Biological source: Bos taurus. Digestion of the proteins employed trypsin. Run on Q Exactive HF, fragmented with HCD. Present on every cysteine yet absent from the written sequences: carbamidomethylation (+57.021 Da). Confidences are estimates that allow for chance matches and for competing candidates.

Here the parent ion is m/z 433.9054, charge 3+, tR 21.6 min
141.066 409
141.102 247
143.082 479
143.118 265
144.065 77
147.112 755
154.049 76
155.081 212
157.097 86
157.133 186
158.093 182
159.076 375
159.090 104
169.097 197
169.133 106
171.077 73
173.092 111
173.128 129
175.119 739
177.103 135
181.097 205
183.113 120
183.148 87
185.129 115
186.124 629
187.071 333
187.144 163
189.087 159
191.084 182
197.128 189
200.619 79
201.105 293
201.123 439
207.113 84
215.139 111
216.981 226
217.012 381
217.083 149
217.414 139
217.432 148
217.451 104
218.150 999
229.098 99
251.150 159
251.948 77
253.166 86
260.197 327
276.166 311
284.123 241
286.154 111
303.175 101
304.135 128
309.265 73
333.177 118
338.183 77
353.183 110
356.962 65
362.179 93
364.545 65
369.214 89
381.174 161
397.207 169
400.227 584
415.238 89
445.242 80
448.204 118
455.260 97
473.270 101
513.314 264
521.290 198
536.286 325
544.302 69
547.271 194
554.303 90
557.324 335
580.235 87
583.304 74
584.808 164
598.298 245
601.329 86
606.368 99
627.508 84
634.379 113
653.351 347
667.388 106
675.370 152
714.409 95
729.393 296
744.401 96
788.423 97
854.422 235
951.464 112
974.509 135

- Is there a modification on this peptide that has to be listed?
  No modifications to list.

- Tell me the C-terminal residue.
  Arginine [R].

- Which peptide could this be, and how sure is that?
  GETLRTELPQR, probability 0.99

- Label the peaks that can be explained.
  158.093 (y1-NH3+), 159.076 (a2+), 175.119 (y1+), 187.071 (b2+), 200.619 (y3++), 286.154 (y2-NH3+), 303.175 (y2+), 400.227 (y3+), 513.314 (y4+), 557.324 (y9++)

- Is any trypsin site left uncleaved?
  1, C-terminal to R5.

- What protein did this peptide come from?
  procollagen-lysine 5-dioxygenase (PLOD3, F1MET0), residues 482 to 492.

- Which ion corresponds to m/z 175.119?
  That peak, m/z 175.119, is y1+: the last residue (R), charge 1+.

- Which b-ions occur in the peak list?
  b2.